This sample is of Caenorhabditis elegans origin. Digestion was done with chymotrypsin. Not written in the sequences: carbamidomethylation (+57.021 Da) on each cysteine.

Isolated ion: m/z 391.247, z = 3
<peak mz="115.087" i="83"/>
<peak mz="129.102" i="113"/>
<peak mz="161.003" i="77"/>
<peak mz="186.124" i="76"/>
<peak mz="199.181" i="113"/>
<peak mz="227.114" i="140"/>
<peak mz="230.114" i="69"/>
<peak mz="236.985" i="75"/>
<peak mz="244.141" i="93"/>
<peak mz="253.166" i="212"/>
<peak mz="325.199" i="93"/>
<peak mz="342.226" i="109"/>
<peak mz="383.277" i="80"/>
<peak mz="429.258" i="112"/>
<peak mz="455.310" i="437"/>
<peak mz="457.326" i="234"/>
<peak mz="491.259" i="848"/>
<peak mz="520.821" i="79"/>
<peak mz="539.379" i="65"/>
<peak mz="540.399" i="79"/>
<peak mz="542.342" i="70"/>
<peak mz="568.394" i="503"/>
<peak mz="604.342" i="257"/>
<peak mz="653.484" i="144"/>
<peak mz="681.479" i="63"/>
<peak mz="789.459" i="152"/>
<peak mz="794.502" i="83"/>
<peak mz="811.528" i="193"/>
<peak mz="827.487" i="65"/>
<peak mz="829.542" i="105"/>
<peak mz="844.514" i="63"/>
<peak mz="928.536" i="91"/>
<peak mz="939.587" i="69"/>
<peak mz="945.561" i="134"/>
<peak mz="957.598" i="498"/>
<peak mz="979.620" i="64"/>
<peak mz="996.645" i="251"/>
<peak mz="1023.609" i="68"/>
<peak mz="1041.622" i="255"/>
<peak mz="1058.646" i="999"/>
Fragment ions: 491.259 y4 | 604.342 y5 | 789.459 y7 | 945.561 y8 | 1058.646 y9 | 383.277 b3 | 568.394 b5 | 681.479 b6 | 230.114 y2-H2O | 928.536 y8-NH3 | 1041.622 y9-NH3 | 520.821 y9-H2O++ | 199.181 a2 | 540.399 a5 | 653.484 a6 | 186.124 internal GK | 244.141 internal SR | 342.226 internal RGK | 455.310 internal LRGK
Suggested sequence: ILRGKISRQT
How sure: 0.99
Modifications: none | Calculated mass: 1170.7197 Da | Intensity explained: 63% | Bond coverage: 5 of 9 | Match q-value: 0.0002 | Protein match: Small ribosomal subunit protein uS2 (rps-0, P46769) | Location: 184-193 | Organism: Caenorhabditis elegans | Neutral mass: 1170.719 Da | Peptide ends: one end was not made by the enzyme | Stretches of unproven order: G4-K5, S7-T10